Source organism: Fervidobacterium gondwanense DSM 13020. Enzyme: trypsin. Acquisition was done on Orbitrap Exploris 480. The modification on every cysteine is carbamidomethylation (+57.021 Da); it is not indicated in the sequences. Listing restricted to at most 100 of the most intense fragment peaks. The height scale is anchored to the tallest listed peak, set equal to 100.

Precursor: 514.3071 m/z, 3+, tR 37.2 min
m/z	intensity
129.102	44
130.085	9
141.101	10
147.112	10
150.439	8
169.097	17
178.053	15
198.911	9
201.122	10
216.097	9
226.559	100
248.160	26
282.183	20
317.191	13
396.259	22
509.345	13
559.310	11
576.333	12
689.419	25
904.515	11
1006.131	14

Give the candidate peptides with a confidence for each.
KVPAIQSQIQTVTK (confidence 99%)

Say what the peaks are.
147.112 [y1] | 248.160 [y2] | 576.333 [y5] | 689.419 [y6] | 904.515 [y8] | 396.259 [b4] | 509.345 [b5] | 129.102 [y1-H2O] | 130.085 [y1-NH3] | 559.310 [y5-NH3] | 282.183 [int. PAI]

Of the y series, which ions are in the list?
y1, y2, y5, y6 and y8.